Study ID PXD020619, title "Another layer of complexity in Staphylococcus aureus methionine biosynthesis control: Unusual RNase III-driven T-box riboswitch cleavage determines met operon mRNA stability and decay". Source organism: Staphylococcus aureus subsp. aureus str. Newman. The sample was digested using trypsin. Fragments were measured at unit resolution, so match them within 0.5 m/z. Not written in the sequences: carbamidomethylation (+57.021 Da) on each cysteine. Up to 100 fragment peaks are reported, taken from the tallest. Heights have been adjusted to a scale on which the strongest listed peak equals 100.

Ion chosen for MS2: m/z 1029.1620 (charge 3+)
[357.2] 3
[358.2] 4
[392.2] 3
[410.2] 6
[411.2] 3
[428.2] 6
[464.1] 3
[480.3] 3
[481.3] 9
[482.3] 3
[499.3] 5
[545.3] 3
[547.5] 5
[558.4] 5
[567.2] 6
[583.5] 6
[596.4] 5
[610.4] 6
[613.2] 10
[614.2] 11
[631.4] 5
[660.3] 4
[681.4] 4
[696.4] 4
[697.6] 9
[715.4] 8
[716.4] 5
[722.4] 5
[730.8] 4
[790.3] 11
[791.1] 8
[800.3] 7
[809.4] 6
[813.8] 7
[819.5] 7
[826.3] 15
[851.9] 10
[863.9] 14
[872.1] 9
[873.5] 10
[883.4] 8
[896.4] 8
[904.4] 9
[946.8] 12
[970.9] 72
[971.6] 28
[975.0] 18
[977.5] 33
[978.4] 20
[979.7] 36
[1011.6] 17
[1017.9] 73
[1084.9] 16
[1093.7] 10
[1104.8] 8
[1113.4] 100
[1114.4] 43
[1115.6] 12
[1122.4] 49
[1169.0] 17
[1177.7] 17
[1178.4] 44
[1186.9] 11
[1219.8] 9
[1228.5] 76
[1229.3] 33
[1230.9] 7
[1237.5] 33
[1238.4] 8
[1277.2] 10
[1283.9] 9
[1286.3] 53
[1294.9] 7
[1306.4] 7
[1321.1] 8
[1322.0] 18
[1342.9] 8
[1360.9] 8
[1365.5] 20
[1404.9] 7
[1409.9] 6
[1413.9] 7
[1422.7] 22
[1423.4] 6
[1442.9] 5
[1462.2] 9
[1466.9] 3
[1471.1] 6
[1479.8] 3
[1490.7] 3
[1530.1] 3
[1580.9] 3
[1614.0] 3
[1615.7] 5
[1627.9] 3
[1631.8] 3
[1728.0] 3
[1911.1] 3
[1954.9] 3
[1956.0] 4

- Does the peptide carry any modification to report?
  No modifications to list.

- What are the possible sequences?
  QNDSADTEGVEPTYHVLDLQNVLREDK
Confidence: 0.99

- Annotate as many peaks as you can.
  660.3 (y5); 790.3 (y13(2+)); 873.5 (y7); 970.9 (y16(2+)); 977.5 (b18-H2O(2+)); 1084.9 (y18(2+)); 1113.4 (y19(2+)); 1169.0 (y20-NH3(2+) or y20-H2O(2+)); 1177.7 (y20(2+)); 1228.5 (y21(2+)); 1321.1 (y23(2+))

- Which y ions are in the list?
  y5, y7, y13, y16, y18, y19, y20, y21 and y23.

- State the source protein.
  Aspartyl/glutamyl-tRNA(Asn/Gln) amidotransferase subunit C (gatC, A6QIC9), residues 41 to 67.